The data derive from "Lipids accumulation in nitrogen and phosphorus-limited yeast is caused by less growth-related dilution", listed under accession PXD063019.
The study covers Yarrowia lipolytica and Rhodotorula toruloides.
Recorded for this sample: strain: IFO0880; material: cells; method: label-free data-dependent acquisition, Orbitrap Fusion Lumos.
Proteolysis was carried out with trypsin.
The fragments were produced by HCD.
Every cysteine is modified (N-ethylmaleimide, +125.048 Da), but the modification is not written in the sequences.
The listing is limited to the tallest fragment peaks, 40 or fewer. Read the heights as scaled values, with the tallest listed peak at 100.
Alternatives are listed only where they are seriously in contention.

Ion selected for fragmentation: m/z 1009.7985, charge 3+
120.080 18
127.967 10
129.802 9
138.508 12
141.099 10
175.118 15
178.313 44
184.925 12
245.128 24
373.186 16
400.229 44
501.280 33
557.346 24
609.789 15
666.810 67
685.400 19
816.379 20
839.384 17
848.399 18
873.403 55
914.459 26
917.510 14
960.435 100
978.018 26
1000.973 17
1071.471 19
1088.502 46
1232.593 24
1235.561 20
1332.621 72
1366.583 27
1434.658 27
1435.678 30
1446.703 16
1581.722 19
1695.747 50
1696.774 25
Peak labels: 175.118 is y1 +R; 400.229 is y3 +PQ; 501.280 is y4 +T; 816.379 is y7 +GEE; 873.403 is y8 +G; 960.435 is y9 +S; 1088.502 is y10 +Q; 1235.561 is y11 +F; 1332.621 is y12 +P; 666.810 is y12++; 557.346 is b5; 685.400 is b7 +GA; 914.459 is b10 +GGD; 1232.593 is b13 +GNF; 1434.658 is b15 +SD; 1581.722 is b16 +F; 1695.747 is b17 +N; 848.399 is b17++; 1071.471 is y10-NH3; 839.384 is b17-H2O++; 245.128 is int. PF; 373.186 is int. PFQ; 120.080 is F immonium
Leading candidate: SRLSLGAGGDGNFSDFNPFQSGGEETPQR, probability 99%
Elemental formula: C128H191N39O47
Calculated monoisotopic mass: 3026.3755 Da
Error: -0.6 ppm
Cleavages seen: 15 of 28
Source protein: Man1-Src1p-C-terminal domain-domain containing protein (FGENESH: predicted gene_7.45, A0A0K3CDL7)
Species: Rhodotorula toruloides